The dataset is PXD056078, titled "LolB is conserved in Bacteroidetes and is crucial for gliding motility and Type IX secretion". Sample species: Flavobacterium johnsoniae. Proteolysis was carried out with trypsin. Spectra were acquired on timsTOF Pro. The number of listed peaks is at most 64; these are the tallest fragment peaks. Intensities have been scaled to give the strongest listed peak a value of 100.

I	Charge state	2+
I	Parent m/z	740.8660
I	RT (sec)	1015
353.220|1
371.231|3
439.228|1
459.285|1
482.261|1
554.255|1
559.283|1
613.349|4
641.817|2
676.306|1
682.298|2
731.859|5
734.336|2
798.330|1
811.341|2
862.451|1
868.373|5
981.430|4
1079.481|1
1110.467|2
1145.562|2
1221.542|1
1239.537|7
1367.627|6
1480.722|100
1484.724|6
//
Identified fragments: 1239.537 y10, 1367.627 y11, 868.373 y7, 731.859 prec-H2O 2+, 613.349 b5, 371.231 b3, 682.298 y5, 811.341 y6, 1221.542 y10-H2O, 353.220 b3-H2O, 482.261 b4-H2O
Hits:
#1 IKEELGEENYEK	low
#2 IKEEIGEENYEK	low
I/L variants: identical fragment masses.
Observed mass: 1479.717 Da